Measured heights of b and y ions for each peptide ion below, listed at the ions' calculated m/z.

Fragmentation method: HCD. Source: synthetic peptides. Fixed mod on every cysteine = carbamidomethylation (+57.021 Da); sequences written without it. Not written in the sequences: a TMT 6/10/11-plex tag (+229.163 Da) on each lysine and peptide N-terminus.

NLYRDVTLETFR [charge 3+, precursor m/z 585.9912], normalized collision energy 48
175.119 : 100 y1 | 322.187 : 16 y2 | 344.213 : 86 b1 | 388.734 : 9 b4^2+ | 423.235 : 32 y3 |
446.248 : 40 b5^2+ | 457.297 : 81 b2 | 495.782 : 6 b6^2+ | 546.306 : 16 b7^2+ | 552.278 : 16 y4 |
568.807 : 1 y9^2+ | 602.848 : 7 b8^2+ | 620.361 : 22 b3 | 650.338 : 2 y10^2+ | 665.362 : 13 y5 |
667.369 : 7 b9^2+ | 766.409 : 16 y6 | 865.478 : 10 y7 | 891.489 : 2 b5 | 980.505 : 6 y8 |
1091.605 : 2 b7

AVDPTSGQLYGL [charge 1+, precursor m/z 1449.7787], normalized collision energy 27
301.207 : 4 b1 | 400.276 : 10 b2 | 515.303 : 100 b3 | 612.355 : 2 b4 | 713.403 : 8 b5 |
800.435 : 9 b6 | 857.457 : 6 b7 | 935.483 : 19 y9 | 985.515 : 20 b8 | 1050.510 : 3 y10 |
1098.599 : 26 b9 | 1261.663 : 27 b10 | 1318.684 : 8 b11

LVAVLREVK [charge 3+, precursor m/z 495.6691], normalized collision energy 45
343.254 : 40 b1 | 376.276 : 43 y1 | 380.748 : 2 y4^2+ | 437.290 : 2 y5^2+ | 441.310 : 10 b6^2+ |
442.323 : 54 b2 | 475.344 : 28 y2 | 486.824 : 1 y6^2+ | 505.832 : 4 b7^2+ | 513.360 : 100 b3 |
522.342 : 5 y7^2+ | 555.366 : 1 b8^2+ | 571.877 : 10 y8^2+ | 604.387 : 25 y3 | 612.428 : 43 b4 |
725.512 : 11 b5 | 760.488 : 1 y4 | 873.572 : 2 y5 | 972.640 : 5 y6 | 1043.677 : 3 y7 |
1142.746 : 2 y8

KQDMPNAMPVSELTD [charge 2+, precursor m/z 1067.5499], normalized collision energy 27
235.092 : 4 y2 | 348.177 : 4 y3 | 477.219 : 2 y4 | 564.251 : 4 y5 | 587.428 : 6 b1 |
622.347 : 24 b7^2+ | 687.867 : 89 b8^2+ | 715.487 : 3 b2 | 736.394 : 8 b9^2+ | 760.372 : 68 y7 |
785.928 : 72 b10^2+ | 829.444 : 26 b11^2+ | 830.514 : 53 b3 | 891.413 : 10 y8 | 893.965 : 100 b12^2+ |
950.507 : 86 b13^2+ | 961.554 : 25 b4 | 1001.031 : 57 b14^2+ | 1172.650 : 6 b6 | 1173.546 : 9 y11 |
1243.687 : 14 b7 | 1304.586 : 14 y12 | 1374.727 : 81 b8 | 1570.849 : 6 b10

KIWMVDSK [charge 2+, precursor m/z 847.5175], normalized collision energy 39
376.276 : 17 y1 | 463.308 : 74 y2 | 578.335 : 15 y3 | 587.428 : 100 b1 | 616.367 : 3 b6^2+ |
677.403 : 9 y4 | 700.512 : 31 b2 | 808.444 : 9 y5 | 886.591 : 24 b3 | 994.523 : 12 y6 |
1017.632 : 16 b4 | 1107.607 : 7 y7 | 1116.700 : 5 b5 | 1231.727 : 15 b6

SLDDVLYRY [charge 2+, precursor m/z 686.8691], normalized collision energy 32
182.081 : 2 y1 | 317.202 : 10 b1 | 338.182 : 5 y2 | 430.286 : 5 b2 | 501.246 : 4 y3 |
545.313 : 41 b3 | 596.332 : 38 b8^2+ | 614.330 : 6 y4 | 660.340 : 100 b4 | 713.398 : 76 y5 |
759.409 : 47 b5 | 828.425 : 43 y6 | 872.493 : 50 b6 | 943.452 : 9 y7 | 1035.556 : 13 b7 |
1056.536 : 12 y8